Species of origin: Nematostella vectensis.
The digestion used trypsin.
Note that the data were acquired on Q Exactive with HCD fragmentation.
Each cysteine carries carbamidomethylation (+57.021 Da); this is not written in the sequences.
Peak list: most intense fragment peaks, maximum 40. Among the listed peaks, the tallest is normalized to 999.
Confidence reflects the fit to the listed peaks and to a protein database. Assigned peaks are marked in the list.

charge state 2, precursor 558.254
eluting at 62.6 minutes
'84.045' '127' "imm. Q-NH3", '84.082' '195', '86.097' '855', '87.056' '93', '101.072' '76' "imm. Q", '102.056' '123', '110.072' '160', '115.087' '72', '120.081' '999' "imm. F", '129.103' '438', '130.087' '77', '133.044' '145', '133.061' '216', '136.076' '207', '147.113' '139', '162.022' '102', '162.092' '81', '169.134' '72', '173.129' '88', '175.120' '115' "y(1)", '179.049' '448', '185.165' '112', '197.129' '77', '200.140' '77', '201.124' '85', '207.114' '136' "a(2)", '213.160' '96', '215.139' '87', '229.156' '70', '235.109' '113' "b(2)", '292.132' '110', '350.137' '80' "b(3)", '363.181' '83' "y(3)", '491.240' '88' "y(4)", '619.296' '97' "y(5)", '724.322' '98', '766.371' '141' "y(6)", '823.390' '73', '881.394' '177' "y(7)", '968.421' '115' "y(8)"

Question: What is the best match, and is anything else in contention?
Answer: FSDFQQMGR [99%]

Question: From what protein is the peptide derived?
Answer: Tr-type G domain-containing protein (NEMVEDRAFT_v1g85083, A7RKR5), residues 425 to 433 (other genes whose proteins hold it: 1).

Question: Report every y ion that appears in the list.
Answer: y1, y3, y4, y5, y6, y7 and y8.

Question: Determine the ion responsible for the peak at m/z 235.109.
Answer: m/z 235.109: b(2), the first 2 residues (FS), charge 1+.